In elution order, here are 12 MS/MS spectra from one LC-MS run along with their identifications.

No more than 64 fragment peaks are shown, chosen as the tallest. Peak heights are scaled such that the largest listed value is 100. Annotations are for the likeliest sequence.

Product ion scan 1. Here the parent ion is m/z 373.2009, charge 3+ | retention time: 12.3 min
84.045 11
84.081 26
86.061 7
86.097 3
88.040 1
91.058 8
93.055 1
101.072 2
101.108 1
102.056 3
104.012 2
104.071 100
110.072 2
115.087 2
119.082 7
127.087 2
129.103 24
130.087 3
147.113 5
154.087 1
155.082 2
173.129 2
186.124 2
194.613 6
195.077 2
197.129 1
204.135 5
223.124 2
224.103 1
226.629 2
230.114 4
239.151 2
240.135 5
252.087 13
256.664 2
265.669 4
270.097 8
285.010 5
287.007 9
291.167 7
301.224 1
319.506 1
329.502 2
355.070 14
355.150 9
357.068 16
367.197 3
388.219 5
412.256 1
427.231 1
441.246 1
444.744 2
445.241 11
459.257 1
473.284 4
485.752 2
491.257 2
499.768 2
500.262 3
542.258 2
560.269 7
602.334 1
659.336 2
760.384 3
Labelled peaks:
  147.113 y1 +K
  204.135 y2 +G
  291.167 y3 +S
  388.219 y4 +P
  194.613 y4²⁺
  445.241 y5 +G
  223.124 y5²⁺
  560.269 y6 +D
  659.336 y7 +V
  760.384 y8 +T
  444.744 y9²⁺ +K
  230.114 b2 +TQ
  459.257 b4 +KT
  129.103 y1-H2O
  130.087 y1-NH3
  186.124 y2-H2O
  427.231 y5-H2O
  542.258 y6-H2O
  499.768 y10-H2O²⁺
  500.262 y10-NH3²⁺
  441.246 b4-H2O
  367.197 parent-H2O³⁺
  84.045 immonium Q-NH3
  84.081 immonium K-NH3
  88.040 immonium D
  101.072 immonium Q
  101.108 immonium K
Possible peptides:
* TQKTVDGPSGK [99%]
Calculated mass: 1116.5775 Da; Precursor mass error: +3.0 ppm; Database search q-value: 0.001; Measured neutral mass: 1116.581 Da; Order not fixed by the main ion series: T1-Q2

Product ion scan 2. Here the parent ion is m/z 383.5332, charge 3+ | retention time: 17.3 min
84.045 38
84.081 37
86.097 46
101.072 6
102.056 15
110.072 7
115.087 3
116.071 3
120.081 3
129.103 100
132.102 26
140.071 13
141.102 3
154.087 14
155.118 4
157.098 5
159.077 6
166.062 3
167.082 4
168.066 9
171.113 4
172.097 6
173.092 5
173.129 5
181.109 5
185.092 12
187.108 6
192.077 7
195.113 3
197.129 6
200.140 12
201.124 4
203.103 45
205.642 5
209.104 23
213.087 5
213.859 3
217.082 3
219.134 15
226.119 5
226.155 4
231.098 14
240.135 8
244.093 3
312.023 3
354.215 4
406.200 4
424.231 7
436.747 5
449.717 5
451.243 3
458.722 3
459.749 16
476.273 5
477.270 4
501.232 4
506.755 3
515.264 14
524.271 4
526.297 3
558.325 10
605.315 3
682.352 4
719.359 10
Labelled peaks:
  132.102 y1 +L
  219.134 y2 +S
  476.273 y4 +KE
  605.315 y5 +E
  719.359 y6 +N
  424.231 y7²⁺ +K
  459.749 y8²⁺ +A
  524.271 y9²⁺ +E
  231.098 b2 +TE
  201.124 y2-H2O
  515.264 y9-H2O²⁺
  213.087 b2-H2O
  203.103 a2
  501.232 int. NEKE
  84.045 immonium E-H2O
  84.081 immonium K-NH3
  86.097 immonium L/I
  102.056 immonium E
Possible peptides:
* TEAKNEKESL [99%]
Calculated mass: 1147.5721 Da; Precursor mass error: +4.9 ppm; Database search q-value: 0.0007; Measured neutral mass: 1147.578 Da; Order not fixed by the main ion series: K7-E8

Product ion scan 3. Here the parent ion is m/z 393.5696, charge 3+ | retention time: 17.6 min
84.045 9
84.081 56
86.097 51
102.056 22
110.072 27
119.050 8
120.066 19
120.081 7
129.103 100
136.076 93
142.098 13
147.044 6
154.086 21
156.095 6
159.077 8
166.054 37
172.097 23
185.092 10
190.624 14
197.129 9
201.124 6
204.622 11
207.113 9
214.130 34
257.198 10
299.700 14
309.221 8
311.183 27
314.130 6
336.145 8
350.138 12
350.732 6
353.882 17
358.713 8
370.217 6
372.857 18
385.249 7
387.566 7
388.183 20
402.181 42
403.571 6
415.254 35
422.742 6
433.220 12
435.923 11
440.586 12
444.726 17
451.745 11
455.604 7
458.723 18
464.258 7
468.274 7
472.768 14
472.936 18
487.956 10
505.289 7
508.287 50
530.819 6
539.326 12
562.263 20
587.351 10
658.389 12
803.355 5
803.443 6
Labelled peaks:
  120.066 y1 +T
  309.221 y5²⁺
  433.220 b3 +RFE
  562.263 b4 +E
  803.443 b6 +LK
  102.056 y1-H2O
  387.566 parent-H2O³⁺
  84.045 immonium E-H2O
  84.081 immonium K-NH3
  86.097 immonium L/I
  120.081 immonium F
Possible peptides:
* RFEELKKKT [90%]
Calculated mass: 1177.6819 Da; Precursor mass error: +4.3 ppm; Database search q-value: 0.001; Measured neutral mass: 1177.687 Da; Order not fixed by the main ion series: R1-E3, L5-K6

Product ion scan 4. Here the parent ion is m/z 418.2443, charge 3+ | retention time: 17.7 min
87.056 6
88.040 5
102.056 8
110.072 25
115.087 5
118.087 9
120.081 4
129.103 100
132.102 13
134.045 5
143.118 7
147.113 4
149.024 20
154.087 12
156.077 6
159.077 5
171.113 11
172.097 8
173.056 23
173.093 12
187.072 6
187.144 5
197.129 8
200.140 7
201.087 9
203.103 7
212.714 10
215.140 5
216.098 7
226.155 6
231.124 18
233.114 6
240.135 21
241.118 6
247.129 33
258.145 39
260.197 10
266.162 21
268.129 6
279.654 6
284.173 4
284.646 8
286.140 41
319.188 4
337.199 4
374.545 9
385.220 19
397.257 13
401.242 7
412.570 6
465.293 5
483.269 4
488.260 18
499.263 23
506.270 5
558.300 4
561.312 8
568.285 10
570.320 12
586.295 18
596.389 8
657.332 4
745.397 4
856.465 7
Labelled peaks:
  132.102 y1 +L
  260.197 y2 +K
  397.257 y3 +H
  596.389 y5 +AK
  385.220 b3 +RLD
  499.263 b4 +N
  586.295 b5 +S
  657.332 b6 +A
  856.465 b8 +AK
  561.312 b10²⁺ +HK
  568.285 b5-H2O
  284.646 b5-H2O²⁺
  488.260 b9-H2O²⁺
  558.300 a5
  412.570 parent-NH3³⁺
  337.199 int. AKH
  465.293 int. AKHK
  87.056 immonium N
  88.040 immonium D
  110.072 immonium H
Possible peptides:
* RLDNSAAKHKL [99%]
Calculated mass: 1251.7048 Da; Precursor mass error: +5.0 ppm; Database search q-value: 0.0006; Measured neutral mass: 1251.711 Da; Order not fixed by the main ion series: R1-D3, A7-K8

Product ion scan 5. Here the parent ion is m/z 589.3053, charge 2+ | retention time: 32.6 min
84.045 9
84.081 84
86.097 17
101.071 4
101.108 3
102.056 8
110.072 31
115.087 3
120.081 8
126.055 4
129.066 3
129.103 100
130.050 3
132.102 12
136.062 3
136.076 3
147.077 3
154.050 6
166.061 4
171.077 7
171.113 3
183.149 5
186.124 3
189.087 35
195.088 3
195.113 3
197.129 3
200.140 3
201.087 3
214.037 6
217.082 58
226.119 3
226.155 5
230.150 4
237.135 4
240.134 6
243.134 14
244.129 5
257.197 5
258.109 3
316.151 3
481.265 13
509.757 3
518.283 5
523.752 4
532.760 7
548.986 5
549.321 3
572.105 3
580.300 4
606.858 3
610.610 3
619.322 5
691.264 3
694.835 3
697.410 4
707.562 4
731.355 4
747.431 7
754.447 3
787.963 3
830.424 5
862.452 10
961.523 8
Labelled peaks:
  132.102 y1 +L
  518.283 y4 +KEE
  747.431 y6 +KT
  862.452 y7 +D
  961.523 y8 +V
  481.265 y8²⁺
  217.082 b2 +SE
  316.151 b3 +V
  523.752 b9²⁺
  243.134 y2-H2O
  189.087 a2
  580.300 parent-H2O²⁺
  84.045 immonium E-H2O
  84.081 immonium K-NH3
  86.097 immonium L/I
  101.108 immonium K
  102.056 immonium E
Possible peptides:
* SEVDKTKEEL [99%]
Calculated mass: 1176.5874 Da; Precursor mass error: +7.3 ppm; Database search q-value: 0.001; Measured neutral mass: 1176.596 Da; Order not fixed by the main ion series: S1-E2, K5-T6, K7-E9

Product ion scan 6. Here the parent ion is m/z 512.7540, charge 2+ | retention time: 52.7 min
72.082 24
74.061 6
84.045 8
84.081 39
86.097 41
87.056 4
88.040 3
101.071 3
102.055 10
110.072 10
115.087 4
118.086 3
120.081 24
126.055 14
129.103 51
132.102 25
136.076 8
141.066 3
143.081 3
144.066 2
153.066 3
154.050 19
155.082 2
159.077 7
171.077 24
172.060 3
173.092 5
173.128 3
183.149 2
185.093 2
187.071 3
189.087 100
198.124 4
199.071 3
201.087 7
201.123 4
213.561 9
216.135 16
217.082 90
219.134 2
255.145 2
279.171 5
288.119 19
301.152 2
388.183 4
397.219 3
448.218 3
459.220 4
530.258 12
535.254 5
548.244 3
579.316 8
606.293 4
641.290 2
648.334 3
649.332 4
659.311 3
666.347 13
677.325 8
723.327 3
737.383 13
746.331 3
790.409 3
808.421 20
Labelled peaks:
  132.102 y1 +L
  279.171 y2 +F
  579.316 y5 +KGD
  666.347 y6 +S
  737.383 y7 +A
  808.421 y8 +A
  217.082 b2 +SE
  288.119 b3 +A
  746.331 b8
  648.334 y6-H2O
  790.409 y8-H2O
  199.071 b2-H2O
  189.087 a2
  115.087 int. AA-CO
  141.066 int. AS-H2O
  143.081 int. AA
  159.077 int. AS
  173.092 int. EA-CO
  198.124 int. SK-H2O
  201.087 int. EA
  216.135 int. SK
  301.152 int. KGD
  388.183 int. SKGD
  448.218 int. KGDF
  84.045 immonium E-H2O
  84.081 immonium K-NH3
  86.097 immonium L/I
  88.040 immonium D
  102.055 immonium E
  120.081 immonium F
Possible peptides:
* SEAASKGDFL [99%]
Calculated mass: 1023.4873 Da; Precursor mass error: +6.0 ppm; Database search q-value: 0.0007; Measured neutral mass: 1023.493 Da; Order not fixed by the main ion series: S1-E2, K6-D8

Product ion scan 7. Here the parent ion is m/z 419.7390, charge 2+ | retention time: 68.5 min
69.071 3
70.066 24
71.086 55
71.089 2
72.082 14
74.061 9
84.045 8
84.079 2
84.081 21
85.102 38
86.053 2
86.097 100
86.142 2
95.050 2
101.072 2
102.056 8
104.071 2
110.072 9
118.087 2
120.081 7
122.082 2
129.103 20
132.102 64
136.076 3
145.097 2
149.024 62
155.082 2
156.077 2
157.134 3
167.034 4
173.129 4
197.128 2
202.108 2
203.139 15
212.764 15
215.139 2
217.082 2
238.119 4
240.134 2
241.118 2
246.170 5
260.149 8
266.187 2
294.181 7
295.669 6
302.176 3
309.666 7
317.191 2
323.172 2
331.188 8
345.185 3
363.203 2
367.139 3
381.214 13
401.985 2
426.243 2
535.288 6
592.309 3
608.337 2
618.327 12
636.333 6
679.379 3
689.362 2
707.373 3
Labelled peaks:
  132.102 y1 +L
  203.139 y2 +A
  294.181 b3 +PPV
  381.214 b4 +S
  535.288 b6 +PG
  636.333 b7 +T
  707.373 b8 +A
  363.203 b4-H2O
  618.327 b7-H2O
  689.362 b8-H2O
  266.187 a3
  608.337 a7
  679.379 a8
  155.082 int. PG
  197.128 int. PV
  70.066 immonium P
  72.082 immonium V
  74.061 immonium T
  86.097 immonium L/I
Possible peptides:
* PPVSPGTAL [98%]
Calculated mass: 837.4596 Da; Precursor mass error: +4.6 ppm; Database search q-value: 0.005; Measured neutral mass: 837.463 Da; Order not fixed by the main ion series: P1-V3, P5-G6

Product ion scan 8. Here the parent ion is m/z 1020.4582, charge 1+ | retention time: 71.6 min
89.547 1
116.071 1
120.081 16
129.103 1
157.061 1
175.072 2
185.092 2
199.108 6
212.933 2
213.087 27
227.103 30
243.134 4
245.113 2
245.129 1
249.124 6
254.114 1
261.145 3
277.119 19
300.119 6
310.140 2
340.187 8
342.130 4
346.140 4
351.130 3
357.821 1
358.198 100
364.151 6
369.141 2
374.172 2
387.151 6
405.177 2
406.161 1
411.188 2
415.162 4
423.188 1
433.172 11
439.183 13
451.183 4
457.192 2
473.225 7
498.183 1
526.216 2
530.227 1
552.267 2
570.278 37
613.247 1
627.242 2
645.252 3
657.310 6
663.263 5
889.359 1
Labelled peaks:
  261.145 y2 +EL
  358.198 y3 +P
  473.225 y4 +D
  570.278 y5 +P
  657.310 y6 +S
  277.119 b2 +FE
  364.151 b3 +S
  451.183 b4 +S
  663.263 b6 +PD
  889.359 b8 +PE
  243.134 y2-H2O
  340.187 y3-H2O
  552.267 y5-H2O
  433.172 b4-H2O
  530.227 b5-H2O
  645.252 b6-H2O
  249.124 a2
  423.188 a4
  157.061 int. SS-H2O
  175.072 int. SS
  185.092 int. SP
  199.108 int. PE-CO
  213.087 int. PD
  227.103 int. PE
  300.119 int. SPD
  310.140 int. PDP
  342.130 int. DPE
  387.151 int. SSPD
  439.183 int. PDPE
  120.081 immonium F
Possible peptides:
* FESSPDPEL [99%]
Calculated mass: 1019.4448 Da; Precursor mass error: +6.0 ppm; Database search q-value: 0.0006; Measured neutral mass: 1019.451 Da; Order not fixed by the main ion series: F1-E2

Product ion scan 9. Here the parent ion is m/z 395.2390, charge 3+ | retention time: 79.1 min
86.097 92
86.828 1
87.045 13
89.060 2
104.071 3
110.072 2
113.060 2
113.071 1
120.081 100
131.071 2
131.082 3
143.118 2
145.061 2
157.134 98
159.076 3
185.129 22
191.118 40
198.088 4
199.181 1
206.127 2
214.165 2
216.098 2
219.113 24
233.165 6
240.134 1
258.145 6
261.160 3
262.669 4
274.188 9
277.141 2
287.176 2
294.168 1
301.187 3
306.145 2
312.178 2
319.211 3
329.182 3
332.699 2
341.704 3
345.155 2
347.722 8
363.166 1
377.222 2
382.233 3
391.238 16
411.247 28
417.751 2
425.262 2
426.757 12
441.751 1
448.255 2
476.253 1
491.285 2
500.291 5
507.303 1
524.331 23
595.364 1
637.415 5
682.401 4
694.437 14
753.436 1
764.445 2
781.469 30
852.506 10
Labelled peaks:
  274.188 y2 +RV
  411.247 y3 +H
  206.127 y3²⁺
  524.331 y4 +I
  262.669 y4²⁺
  637.415 y5 +L
  319.211 y5²⁺
  694.437 y6 +G
  347.722 y6²⁺
  781.469 y7 +S
  391.238 y7²⁺
  852.506 y8 +A
  426.757 y8²⁺
  500.291 y9²⁺ +F
  185.129 b2 +AL
  507.303 y4-NH3
  764.445 y7-NH3
  382.233 y7-H2O²⁺
  417.751 y8-H2O²⁺
  491.285 y9-H2O²⁺
  157.134 a2
  131.082 int. AS-CO
  145.061 int. SG
  159.076 int. AS
  191.118 int. FA-CO
  198.088 int. ASG-H2O
  216.098 int. ASG
  219.113 int. FA
  233.165 int. LF-CO
  240.134 int. SGL-H2O
  258.145 int. SGL
  261.160 int. LF
  294.168 int. HR
  306.145 int. FAS
  329.182 int. ASGL
  363.166 int. FASG
  86.097 immonium L/I
  110.072 immonium H
  120.081 immonium F
Possible peptides:
* ALFASGLIHRV [99%]
Calculated mass: 1182.6873 Da; Precursor mass error: +6.6 ppm; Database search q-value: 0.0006; Measured neutral mass: 1182.695 Da; Order not fixed by the main ion series: A1-L2, R10-V11

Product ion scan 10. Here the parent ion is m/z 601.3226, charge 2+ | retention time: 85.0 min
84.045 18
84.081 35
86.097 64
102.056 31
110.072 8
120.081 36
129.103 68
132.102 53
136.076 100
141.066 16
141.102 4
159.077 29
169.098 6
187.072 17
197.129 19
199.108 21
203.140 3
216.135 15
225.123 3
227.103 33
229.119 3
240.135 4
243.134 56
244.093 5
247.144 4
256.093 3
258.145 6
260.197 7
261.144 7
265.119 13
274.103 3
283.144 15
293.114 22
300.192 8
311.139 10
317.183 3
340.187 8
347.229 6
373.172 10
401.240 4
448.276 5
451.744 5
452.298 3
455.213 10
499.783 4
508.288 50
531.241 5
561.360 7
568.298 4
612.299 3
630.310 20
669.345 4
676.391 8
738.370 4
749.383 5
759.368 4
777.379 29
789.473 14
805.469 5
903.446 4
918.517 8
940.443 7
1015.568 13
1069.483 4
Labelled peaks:
  132.102 y1 +L
  260.197 y2 +K
  347.229 y3 +S
  448.276 y4 +T
  561.360 y5 +L
  676.391 y6 +D
  789.473 y7 +L
  918.517 y8 +E
  1015.568 y9 +P
  508.288 y9²⁺
  187.072 b2 +GE
  159.077 a2
  317.183 int. TSK
  340.187 int. PEL
  455.213 int. PELD
  568.298 int. PELDL
  669.345 int. PELDLT
  84.045 immonium E-H2O
  84.081 immonium K-NH3
  86.097 immonium L/I
  102.056 immonium E
Possible peptides:
* GEPELDLTSKL [99%]
Calculated mass: 1200.6238 Da; Precursor mass error: +5.7 ppm; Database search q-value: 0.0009; Measured neutral mass: 1200.631 Da; Order not fixed by the main ion series: G1-E2
Likely also present: KEDSAVFYEL/2 at m/z 600.80, with b2 258.145, y2 261.144, b3 373.172, b5 531.241, b6 630.310, b7 777.379, b8 940.443, b9 1069.483

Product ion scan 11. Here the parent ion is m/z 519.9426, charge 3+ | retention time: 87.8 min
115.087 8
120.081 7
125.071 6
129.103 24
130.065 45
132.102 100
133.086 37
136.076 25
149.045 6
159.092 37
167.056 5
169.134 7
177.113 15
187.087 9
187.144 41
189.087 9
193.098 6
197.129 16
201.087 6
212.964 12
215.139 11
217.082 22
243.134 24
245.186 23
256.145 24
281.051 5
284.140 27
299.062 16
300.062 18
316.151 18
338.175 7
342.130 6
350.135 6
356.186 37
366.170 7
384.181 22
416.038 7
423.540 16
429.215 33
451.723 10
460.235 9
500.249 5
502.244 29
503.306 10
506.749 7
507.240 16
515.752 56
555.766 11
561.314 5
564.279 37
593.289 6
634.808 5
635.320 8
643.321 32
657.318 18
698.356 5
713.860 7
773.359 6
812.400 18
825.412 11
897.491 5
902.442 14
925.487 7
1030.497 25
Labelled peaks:
  132.102 y1 +L
  245.186 y2 +L
  561.314 b4
  902.442 b7 +PED
  451.723 b7²⁺
  1030.497 b8 +Q
  515.752 b8²⁺
  564.279 b9²⁺ +P
  657.318 b10²⁺ +W
  713.860 b11²⁺ +L
  506.749 b8-H2O²⁺
  507.240 b8-NH3²⁺
  555.766 b9-NH3²⁺
  342.130 int. PED
  120.081 immonium F
  159.092 immonium W
Possible peptides:
* KEFRPEDQPWLL [99%]
Calculated mass: 1556.7987 Da; Precursor mass error: +4.6 ppm; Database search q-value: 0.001; Measured neutral mass: 1556.806 Da; Order not fixed by the main ion series: K1-R4, P5-D7

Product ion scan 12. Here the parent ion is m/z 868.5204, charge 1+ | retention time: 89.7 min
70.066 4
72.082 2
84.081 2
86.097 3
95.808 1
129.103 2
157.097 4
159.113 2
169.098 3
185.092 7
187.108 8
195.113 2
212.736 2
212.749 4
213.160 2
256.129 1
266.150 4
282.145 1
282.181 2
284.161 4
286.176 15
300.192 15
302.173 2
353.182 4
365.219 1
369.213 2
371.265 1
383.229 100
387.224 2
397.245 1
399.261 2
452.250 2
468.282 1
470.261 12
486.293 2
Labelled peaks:
  286.176 y3 +PAV
  383.229 y4 +P
  470.261 y5 +S
  187.108 b2 +SV
  300.192 b3 +L
  399.261 b4 +V
  486.293 b5 +S
  365.219 y4-H2O
  452.250 y5-H2O
  468.282 b5-H2O
  159.113 a2
  371.265 a4
  157.097 int. SP-CO
  169.098 int. PA
  185.092 int. SP
  195.113 int. PP
  213.160 int. VL
  266.150 int. PPA
  282.145 int. SPP
  284.161 int. VSP
  353.182 int. SPPA
  397.245 int. LVSP
  70.066 immonium P
  72.082 immonium V
  86.097 immonium L/I
Possible peptides:
* SVLVSPPAV [99%]
Calculated mass: 867.5066 Da; Precursor mass error: +7.5 ppm; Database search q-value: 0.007; Measured neutral mass: 867.513 Da; Order not fixed by the main ion series: S1-V2, P7-V9

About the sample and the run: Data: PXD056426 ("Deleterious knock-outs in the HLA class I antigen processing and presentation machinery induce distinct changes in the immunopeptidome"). Taxonomy: Homo sapiens. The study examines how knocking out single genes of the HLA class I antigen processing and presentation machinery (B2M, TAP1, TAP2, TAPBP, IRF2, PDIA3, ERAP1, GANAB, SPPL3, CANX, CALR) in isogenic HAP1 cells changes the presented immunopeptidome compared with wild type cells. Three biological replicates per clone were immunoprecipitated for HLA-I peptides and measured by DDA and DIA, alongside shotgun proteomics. Experimental condition: strain: HAP1; material: cultured cells; extract: HLA class I immunopeptides (W6/32 immunoprecipitation). There was no protease digestion in this experiment. Spectra from Q Exactive HF, fragmentation method HCD.